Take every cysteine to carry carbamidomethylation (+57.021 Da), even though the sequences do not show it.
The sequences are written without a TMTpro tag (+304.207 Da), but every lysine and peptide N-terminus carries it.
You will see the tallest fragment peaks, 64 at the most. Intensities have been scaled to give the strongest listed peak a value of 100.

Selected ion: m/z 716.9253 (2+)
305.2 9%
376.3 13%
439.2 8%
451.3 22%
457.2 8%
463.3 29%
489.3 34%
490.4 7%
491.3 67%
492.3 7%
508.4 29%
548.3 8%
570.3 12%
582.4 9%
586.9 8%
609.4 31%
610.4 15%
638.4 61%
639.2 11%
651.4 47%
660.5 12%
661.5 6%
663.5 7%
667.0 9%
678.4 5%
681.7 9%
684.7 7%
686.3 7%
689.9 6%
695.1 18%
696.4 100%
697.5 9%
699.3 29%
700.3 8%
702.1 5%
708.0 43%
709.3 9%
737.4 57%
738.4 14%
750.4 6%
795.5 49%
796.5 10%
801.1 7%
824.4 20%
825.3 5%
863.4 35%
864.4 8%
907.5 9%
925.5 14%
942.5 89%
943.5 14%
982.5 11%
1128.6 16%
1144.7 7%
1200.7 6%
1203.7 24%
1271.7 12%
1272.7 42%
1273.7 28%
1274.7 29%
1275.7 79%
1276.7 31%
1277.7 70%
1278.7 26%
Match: WFVSTGK (very strong, 99%)
Modified residues: only the fixed ones; Formula: C56[13C]14H107N11[15N]4O16; Precursor mass error: -0.8 ppm; Intensity explained: 49%; Residues whose order the peaks leave open: none
Assigned peaks: y4 696.4, y6 942.5, b1 491.3, b2 638.4, b3 737.4, y5 795.5, p-H2O^2+ 708.0, y3 609.4, y2 508.4, a1 463.3, y1 451.3, b4 824.4, b3 isotope 738.4, b5 925.5, y6 isotope 943.5, b2 isotope 639.2, b6 982.5, y5 isotope 796.5, y4 isotope 697.5, b5-H2O 907.5, b1 isotope 492.3, b4 isotope 825.3, y4-H2O 678.4

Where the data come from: Source organism: Homo sapiens. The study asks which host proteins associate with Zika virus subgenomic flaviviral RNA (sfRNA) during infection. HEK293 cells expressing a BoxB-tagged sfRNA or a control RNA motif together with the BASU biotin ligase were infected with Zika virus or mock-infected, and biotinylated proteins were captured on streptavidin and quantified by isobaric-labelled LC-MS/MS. Experimental condition: strain: HEK293; material: streptavidin pulldown of cell lysate; extract: biotinylated proteins (BASU proximity labelling, streptavidin enrichment); mixed conditions: ZIKV sfRNA-BoxB or control RNA motif, Zika virus or mock infection. The proteins were cleaved with trypsin. Spectra were recorded on Q Exactive HF using CID fragmentation. Fragment m/z values are accurate only to about 0.5.